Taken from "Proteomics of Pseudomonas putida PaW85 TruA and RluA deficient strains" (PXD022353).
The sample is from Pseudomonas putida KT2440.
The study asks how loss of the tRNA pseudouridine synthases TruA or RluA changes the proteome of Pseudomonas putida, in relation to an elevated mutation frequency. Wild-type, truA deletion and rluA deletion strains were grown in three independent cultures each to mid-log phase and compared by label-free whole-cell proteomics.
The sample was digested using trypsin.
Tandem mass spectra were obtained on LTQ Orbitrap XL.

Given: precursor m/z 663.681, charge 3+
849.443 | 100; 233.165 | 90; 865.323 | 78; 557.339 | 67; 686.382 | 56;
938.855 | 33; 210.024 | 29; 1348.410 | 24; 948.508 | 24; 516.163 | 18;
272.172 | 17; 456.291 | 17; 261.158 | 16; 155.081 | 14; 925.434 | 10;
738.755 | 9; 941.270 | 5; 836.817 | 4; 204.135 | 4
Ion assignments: y2 = 272.172, y4 = 456.291, y5 = 557.339, y6 = 686.382, y7 = 849.443, y8 = 948.508
Ranked matches:
1) QEDGKLVGDVVYETALPR 0.90
Modified residues: none | Chemical formula: C87H141N23O30 | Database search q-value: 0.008 | Protein: Bifunctional protein FolD 2 (folD2, Q88KM5) | Measured neutral mass: 1988.021 Da | Order taken from the database: Q1-V10, A15-L16, P17-R18